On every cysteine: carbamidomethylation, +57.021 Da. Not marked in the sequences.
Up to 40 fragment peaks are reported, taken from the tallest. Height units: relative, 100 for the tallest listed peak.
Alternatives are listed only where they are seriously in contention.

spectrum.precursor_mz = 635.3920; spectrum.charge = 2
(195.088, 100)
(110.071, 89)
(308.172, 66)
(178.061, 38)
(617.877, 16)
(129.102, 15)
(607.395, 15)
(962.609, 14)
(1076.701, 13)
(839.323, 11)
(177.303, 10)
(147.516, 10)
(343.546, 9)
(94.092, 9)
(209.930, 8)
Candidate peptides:
* GHLLNKPLLHK - probable
Formula: C59H100N18O13
Calculated mass: 1268.7717 Da
Precursor error: -1.8 ppm
Intensity explained: 71%
Bond coverage: 3 of 10
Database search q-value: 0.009
Measured neutral mass: 1268.769 Da
Peak annotations: 195.088 (b2); 110.071 (H immonium); 308.172 (b3); 129.102 (y1-H2O); 607.395 (y5); 962.609 (y8)

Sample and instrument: The sample: organism: Helicobacter pylori. The proteins had been digested by trypsin.